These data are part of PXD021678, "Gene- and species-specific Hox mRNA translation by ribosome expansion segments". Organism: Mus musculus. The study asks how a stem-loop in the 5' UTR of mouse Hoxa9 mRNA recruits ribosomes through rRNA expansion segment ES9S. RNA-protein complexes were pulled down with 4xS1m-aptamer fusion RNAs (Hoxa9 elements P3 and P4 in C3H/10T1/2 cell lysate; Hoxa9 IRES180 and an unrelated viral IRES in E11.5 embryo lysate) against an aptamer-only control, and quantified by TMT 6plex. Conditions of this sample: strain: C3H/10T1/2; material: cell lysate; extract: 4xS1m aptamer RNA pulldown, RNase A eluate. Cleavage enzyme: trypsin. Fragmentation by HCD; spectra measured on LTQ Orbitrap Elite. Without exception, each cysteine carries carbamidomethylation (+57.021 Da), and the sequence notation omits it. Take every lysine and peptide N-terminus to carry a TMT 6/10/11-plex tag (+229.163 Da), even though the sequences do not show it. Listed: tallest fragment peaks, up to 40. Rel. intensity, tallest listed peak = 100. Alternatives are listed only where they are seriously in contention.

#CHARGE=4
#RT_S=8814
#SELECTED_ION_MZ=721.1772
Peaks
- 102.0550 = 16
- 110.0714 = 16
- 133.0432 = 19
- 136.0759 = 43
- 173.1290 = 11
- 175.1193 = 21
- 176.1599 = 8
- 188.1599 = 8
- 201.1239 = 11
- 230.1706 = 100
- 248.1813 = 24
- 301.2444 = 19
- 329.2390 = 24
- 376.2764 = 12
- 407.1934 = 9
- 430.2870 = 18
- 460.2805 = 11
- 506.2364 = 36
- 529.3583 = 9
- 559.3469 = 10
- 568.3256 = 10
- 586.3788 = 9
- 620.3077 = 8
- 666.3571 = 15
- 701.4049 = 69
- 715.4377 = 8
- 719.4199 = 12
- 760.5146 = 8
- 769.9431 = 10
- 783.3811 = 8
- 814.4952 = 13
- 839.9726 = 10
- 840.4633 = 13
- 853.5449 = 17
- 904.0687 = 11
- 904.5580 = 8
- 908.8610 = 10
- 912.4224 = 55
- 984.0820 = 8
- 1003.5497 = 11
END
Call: VTVGDITCTGEGTSKKLAK
Chance of being right: 99%
Also possible: none close
Modifications: only the fixed ones; Monoisotopic mass: 2880.6766 Da; Mass error: +1.1 ppm; Explained intensity: 48%; Cleavages seen: 11 of 18; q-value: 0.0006; Protein match: Interferon-inducible double-stranded RNA-dependent protein kinase activator A (Prkra, Q9WTX2); Position in protein: 70-88; Neutral mass: 2880.680 Da
Labelled peaks:
376.2764 y1
760.5146 y8++
853.5449 y10++
904.0687 y11++
984.0820 y12++
329.2390 b1
430.2870 b2
529.3583 b3
586.3788 b4
701.4049 b5
814.4952 b6
301.2444 a1
102.0550 immonium E
133.0432 immonium C(cam)
230.1706 cleaved tag